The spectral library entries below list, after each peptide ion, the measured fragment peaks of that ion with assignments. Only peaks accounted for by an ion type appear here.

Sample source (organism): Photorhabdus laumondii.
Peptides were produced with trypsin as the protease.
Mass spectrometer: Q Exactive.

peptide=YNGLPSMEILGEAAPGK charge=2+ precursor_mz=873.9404
<pre>
129.102 (I=4) (y_1-H2O)
136.076 (I=23) (imm(Y))
147.113 (I=5) (y_1)
172.072 (I=4) (internal-NG)
185.092 (I=4) (internal-PS)
201.087 (I=3) (internal-EA)
204.135 (I=5) (y_2)
250.119 (I=3) (a_2)
261.088 (I=5) (b_2-NH3)
278.114 (I=34) (b_2)
283.176 (I=2) (y_3-H2O)
285.156 (I=7) (internal-NGL)
298.121 (I=2) (internal-PSM-H2O)
301.187 (I=39) (y_3)
316.133 (I=2) (internal-PSM)
317.125 (I=9) (b_3-H2O)
335.135 (I=100) (b_3)
372.225 (I=8) (y_4)
420.224 (I=22) (a_4)
430.209 (I=3) (b_4-H2O)
443.263 (I=6) (y_5)
445.175 (I=10) (internal-PSME)
448.221 (I=7) (b_4)
558.259 (I=10) (internal-PSMEI)
572.305 (I=3) (y_6)
629.325 (I=16) (y_7)
650.335 (I=9) (y_13^2+)
671.344 (I=7) (internal-PSMEIL)
742.410 (I=11) (y_8)
855.494 (I=7) (y_9)
856.510 (I=2) (y_9 iso1)
984.538 (I=5) (y_10)
1115.576 (I=4) (y_11)
1202.612 (I=5) (y_12)
1281.653 (I=2) (y_13-H2O)
1299.664 (I=61) (y_13)
1469.771 (I=3) (y_15)
</pre>
Estimated confidence: 99%

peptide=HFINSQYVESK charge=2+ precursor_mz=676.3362
<pre>
101.072 (I=2) (imm(Q))
102.055 (I=3) (imm(E))
110.072 (I=100) (imm(H))
120.081 (I=4) (imm(F))
129.103 (I=16) (y_1-H2O)
130.087 (I=7) (y_1-NH3)
136.076 (I=16) (imm(Y))
147.113 (I=13) (y_1)
216.135 (I=8) (y_2-H2O)
229.119 (I=2) (internal-VE)
234.145 (I=41) (y_2)
257.140 (I=57) (a_2)
263.138 (I=2) (internal-YV)
285.135 (I=75) (b_2)
330.141 (I=3) (internal-NSQ)
345.177 (I=17) (y_3-H2O)
355.174 (I=2) (b_6-H2O^2+)
363.188 (I=16) (y_3)
364.184 (I=4) (b_6^2+)
380.208 (I=18) (b_3-H2O)
392.182 (I=2) (internal-YVE)
398.219 (I=11) (b_3)
443.225 (I=2) (internal-INSQ)
445.711 (I=5) (b_7^2+)
462.257 (I=12) (y_4)
493.203 (I=4) (internal-NSQY)
512.263 (I=5) (b_4)
599.294 (I=4) (b_5)
625.320 (I=9) (y_5)
667.330 (I=8) (p-H2O^2+)
709.344 (I=4) (b_6-H2O)
710.336 (I=3) (b_6-H2O iso1)
727.352 (I=16) (b_6)
736.345 (I=3) (y_6-NH3)
753.372 (I=4) (y_6)
840.409 (I=7) (y_7)
862.421 (I=4) (a_7)
873.389 (I=3) (b_7-NH3)
890.417 (I=19) (b_7)
937.434 (I=2) (y_8-NH3)
954.453 (I=21) (y_8)
961.484 (I=2) (a_8)
972.461 (I=3) (b_8-NH3)
989.485 (I=10) (b_8)
1049.521 (I=3) (y_9-H2O)
1050.516 (I=3) (y_9-NH3)
1067.537 (I=43) (y_9)
1100.513 (I=2) (b_9-H2O)
1101.507 (I=2) (b_9-NH3)
1118.527 (I=10) (b_9)
1197.590 (I=2) (y_10-NH3)
1205.565 (I=2) (b_10)
1214.607 (I=23) (y_10)
</pre>
Estimated confidence: 99%

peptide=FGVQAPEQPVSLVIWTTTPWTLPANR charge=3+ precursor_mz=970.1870
<pre>
215.139 (I=4) (internal-TL)
285.157 (I=3) (internal-GVQ)
300.167 (I=3) (internal-IW)
355.161 (I=8) (internal-PEQ)
367.177 (I=6) (internal-TPW-H2O)
385.189 (I=3) (internal-TPW)
432.225 (I=8) (b_4)
440.224 (I=4) (y_4-NH3)
457.252 (I=44) (y_4)
458.250 (I=12) (y_4 iso1)
475.268 (I=5) (a_5)
477.762 (I=9) (y_8^2+)
496.317 (I=4) (internal-PVSLV)
503.262 (I=20) (b_5)
551.283 (I=5) (internal-PEQPV)
570.337 (I=8) (y_5)
609.399 (I=4) (internal-PVSLVI)
671.386 (I=12) (y_6)
857.420 (I=18) (b_8)
937.492 (I=4) (y_8-NH3)
954.516 (I=100) (y_8)
1053.540 (I=6) (b_10)
1055.564 (I=24) (y_9)
1122.564 (I=7) (b_11-H2O)
1140.571 (I=5) (b_11)
1156.613 (I=25) (y_10)
1253.657 (I=10) (b_12)
1257.661 (I=22) (y_11)
1352.724 (I=15) (b_13)
1443.741 (I=19) (y_12)
1465.808 (I=13) (b_14)
1556.827 (I=9) (y_13)
</pre>
Estimated confidence: 99%

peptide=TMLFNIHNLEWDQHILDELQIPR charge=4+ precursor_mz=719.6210
<pre>
205.101 (I=100) (a_2)
233.096 (I=47) (b_2)
233.165 (I=9) (internal-LF-CO)
251.150 (I=5) (internal-IH)
255.145 (I=5) (y_2-NH3)
261.160 (I=7) (internal-LF)
262.119 (I=9) (internal-FN)
272.172 (I=22) (y_2)
346.180 (I=7) (b_3)
365.193 (I=4) (internal-NIH)
375.203 (I=17) (internal-LFN)
385.256 (I=9) (y_3)
513.317 (I=12) (y_4)
617.352 (I=11) (y_10^2+)
626.398 (I=9) (y_5)
672.376 (I=9) (y_11-H2O^2+)
672.872 (I=11) (y_11-NH3^2+)
681.387 (I=6) (y_11^2+)
755.442 (I=21) (y_6)
795.079 (I=8) (y_19^3+)
831.929 (I=13) (y_13^2+)
844.101 (I=18) (y_20^3+)
870.468 (I=33) (y_7)
881.796 (I=34) (y_21^3+)
887.457 (I=5) (y_14-H2O^2+)
896.454 (I=8) (y_14^2+)
925.483 (I=4) (y_22^3+)
952.994 (I=8) (y_15^2+)
983.553 (I=79) (y_8)
1001.507 (I=4) (y_16-NH3^2+)
1010.017 (I=21) (y_16^2+)
1078.550 (I=27) (y_17^2+)
1096.638 (I=32) (y_9)
1135.090 (I=4) (y_18^2+)
1192.117 (I=5) (y_19^2+)
1233.697 (I=9) (y_10)
</pre>
Estimated confidence: 99%